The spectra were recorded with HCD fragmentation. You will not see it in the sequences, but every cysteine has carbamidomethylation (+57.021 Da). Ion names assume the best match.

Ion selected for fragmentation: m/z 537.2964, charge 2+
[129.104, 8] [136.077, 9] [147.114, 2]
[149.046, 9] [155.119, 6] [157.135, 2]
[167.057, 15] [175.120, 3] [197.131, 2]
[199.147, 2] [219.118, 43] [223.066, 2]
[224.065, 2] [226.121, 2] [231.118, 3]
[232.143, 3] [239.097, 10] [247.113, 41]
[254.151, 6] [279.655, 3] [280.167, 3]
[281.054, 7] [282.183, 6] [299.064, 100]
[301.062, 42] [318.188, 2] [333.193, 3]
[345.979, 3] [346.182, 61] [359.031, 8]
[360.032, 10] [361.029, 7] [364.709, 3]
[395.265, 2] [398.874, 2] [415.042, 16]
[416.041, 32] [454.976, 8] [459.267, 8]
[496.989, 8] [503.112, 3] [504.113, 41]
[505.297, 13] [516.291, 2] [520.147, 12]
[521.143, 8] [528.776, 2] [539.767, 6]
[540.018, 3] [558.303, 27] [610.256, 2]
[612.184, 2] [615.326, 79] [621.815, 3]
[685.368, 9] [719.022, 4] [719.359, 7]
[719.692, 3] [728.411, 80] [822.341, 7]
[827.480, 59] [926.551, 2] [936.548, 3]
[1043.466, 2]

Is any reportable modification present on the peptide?
Modified: yes (oxidation on M1).

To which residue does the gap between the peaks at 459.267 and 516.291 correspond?
They sit 57.024 apart, and that matches glycine (G) (residue mass 57.021).

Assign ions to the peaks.
175.120 = y1 | 199.147 = int VV | 219.118 = a2 | 226.121 = int PQ | 232.143 = y2 | 247.113 = b2 | 279.655 = y5^2+ | 282.183 = b3-CH4SO | 318.188 = a3 | 333.193 = y3 | 346.182 = b3 | 364.709 = y7^2+ | 395.265 = b4-CH4SO | 459.267 = b4 | 505.297 = parent-CH4SO^2+ | 516.291 = b5 | 558.303 = y5 | 615.326 = y6 | 728.411 = y7 | 827.480 = y8 | 926.551 = y9

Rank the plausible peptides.
M(+15.99)VVLGPQTGR [99%]

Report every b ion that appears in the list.
b2, b3, b4 and b5.

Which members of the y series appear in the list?
y1, y2, y3, y5, y6, y7, y8 and y9.

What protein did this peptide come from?
G-patch domain and KOW motifs-containing protein (GPKOW, Q92917), residues 423 to 432.